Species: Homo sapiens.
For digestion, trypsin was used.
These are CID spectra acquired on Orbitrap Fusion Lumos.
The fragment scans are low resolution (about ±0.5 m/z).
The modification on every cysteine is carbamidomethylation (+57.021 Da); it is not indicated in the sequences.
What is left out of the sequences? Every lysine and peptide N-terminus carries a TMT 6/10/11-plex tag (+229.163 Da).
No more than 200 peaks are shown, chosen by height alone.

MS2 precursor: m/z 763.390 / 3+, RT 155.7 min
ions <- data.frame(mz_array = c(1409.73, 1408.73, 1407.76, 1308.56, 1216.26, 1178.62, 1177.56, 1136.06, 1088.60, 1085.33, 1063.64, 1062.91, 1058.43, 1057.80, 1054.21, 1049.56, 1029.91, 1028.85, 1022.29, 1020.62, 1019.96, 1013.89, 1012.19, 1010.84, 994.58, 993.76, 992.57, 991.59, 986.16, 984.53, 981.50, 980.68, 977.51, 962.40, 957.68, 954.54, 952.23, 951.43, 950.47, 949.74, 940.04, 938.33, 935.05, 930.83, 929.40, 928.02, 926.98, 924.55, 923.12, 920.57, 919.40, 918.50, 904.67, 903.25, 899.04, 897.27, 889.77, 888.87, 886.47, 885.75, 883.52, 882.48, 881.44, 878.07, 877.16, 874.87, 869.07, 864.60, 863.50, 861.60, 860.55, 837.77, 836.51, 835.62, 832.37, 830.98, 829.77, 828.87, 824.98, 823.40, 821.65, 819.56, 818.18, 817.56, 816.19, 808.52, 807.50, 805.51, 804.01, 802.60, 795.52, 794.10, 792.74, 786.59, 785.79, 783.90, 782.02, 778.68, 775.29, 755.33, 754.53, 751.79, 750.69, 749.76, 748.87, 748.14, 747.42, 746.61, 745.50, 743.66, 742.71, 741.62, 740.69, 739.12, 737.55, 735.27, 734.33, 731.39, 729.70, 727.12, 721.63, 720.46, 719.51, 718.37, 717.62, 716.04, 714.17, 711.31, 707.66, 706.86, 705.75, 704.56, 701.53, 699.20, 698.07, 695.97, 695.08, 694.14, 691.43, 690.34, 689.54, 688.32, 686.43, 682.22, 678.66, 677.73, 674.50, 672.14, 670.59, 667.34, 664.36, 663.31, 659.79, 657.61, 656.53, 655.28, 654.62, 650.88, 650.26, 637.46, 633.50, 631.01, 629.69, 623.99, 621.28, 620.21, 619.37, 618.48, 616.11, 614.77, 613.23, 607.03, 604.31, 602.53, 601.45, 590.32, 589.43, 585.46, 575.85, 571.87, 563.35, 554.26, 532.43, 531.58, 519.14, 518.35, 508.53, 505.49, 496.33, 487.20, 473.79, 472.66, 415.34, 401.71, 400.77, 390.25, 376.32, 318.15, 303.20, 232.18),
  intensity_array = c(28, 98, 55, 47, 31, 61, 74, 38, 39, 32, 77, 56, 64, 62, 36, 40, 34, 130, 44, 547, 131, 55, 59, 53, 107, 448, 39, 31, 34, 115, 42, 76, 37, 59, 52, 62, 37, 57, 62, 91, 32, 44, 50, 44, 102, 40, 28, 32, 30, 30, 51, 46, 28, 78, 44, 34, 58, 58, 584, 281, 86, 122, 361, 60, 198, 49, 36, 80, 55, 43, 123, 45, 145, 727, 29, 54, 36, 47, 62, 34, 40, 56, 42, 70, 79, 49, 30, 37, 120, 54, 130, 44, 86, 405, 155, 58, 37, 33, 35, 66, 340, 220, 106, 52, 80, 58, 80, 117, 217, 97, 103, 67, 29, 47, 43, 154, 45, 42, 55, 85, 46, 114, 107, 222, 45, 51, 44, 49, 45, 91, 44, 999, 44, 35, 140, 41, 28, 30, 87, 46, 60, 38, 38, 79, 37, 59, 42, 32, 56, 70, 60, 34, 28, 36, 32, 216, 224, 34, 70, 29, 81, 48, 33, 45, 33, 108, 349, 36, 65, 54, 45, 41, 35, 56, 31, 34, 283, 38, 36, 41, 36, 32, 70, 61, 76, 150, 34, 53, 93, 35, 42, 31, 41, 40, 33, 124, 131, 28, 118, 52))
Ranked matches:
- LEGFALMADMVYVTQSAGR 0.90
PTMs: only the fixed ones
Chemical formula: C98[13C]4H163N24[15N]O30S2
Calculated mass: 2287.1544 Da
Bonds covered: 11 of 18
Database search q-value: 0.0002
From protein: U5 small nuclear ribonucleoprotein 200 kDa helicase (SNRNP200, O75643)
Precursor neutral mass: 2287.148 Da
Fragment assignments: 232.18 -> y2, 303.20 -> y3, 390.25 -> y4, 518.35 -> y5, 589.43 -> b9++, 619.37 -> y6, 620.21 -> y6 isotope, 655.28 -> b10++, 704.56 -> b11++, 718.37 -> y7, 719.51 -> y7 isotope, 785.79 -> b12++, 835.62 -> b13++, 860.55 -> b6, 861.60 -> b6 isotope, 877.16 -> b14-H2O++, 881.44 -> y8, 882.48 -> y8 isotope, 984.53 -> b16-H2O++, 991.59 -> b7, 993.76 -> b16++, 1177.56 -> b9, 1178.62 -> b9 isotope, 1407.76 -> b11